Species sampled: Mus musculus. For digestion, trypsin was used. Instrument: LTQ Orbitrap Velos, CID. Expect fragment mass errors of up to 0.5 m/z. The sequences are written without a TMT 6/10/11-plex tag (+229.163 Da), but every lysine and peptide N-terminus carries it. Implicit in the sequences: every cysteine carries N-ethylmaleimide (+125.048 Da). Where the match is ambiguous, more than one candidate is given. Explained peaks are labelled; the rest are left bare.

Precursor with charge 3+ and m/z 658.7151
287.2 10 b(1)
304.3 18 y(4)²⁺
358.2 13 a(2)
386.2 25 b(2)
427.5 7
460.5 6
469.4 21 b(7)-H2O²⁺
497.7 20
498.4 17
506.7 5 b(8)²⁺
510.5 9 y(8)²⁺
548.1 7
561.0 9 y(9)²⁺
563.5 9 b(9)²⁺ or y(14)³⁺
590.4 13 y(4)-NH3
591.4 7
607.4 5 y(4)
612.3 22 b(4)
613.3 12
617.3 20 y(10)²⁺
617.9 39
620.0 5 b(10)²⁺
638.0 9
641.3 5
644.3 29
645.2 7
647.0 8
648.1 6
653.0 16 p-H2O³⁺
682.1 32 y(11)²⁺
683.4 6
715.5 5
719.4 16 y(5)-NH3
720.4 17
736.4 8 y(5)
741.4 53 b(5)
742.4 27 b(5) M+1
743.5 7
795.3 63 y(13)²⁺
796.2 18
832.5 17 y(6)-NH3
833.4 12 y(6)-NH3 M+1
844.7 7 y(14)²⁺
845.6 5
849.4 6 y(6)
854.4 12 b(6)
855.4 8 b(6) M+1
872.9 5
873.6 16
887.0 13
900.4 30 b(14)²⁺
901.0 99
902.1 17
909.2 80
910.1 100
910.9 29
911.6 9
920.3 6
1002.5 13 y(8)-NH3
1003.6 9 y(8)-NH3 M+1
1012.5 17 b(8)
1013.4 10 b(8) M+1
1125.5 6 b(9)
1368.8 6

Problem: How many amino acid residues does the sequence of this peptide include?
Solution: 15 amino acid residues.

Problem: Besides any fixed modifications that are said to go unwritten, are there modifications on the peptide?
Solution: None.

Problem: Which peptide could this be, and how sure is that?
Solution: GVPEELTGLLEYLRR - confident

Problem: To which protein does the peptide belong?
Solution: Transient receptor potential cation channel subfamily V member 2 (Trpv2, Q9WTR1), residues 82 to 96.

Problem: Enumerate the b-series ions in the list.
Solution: b1, b2, b4, b5, b6, b8, b9, b10 and b14.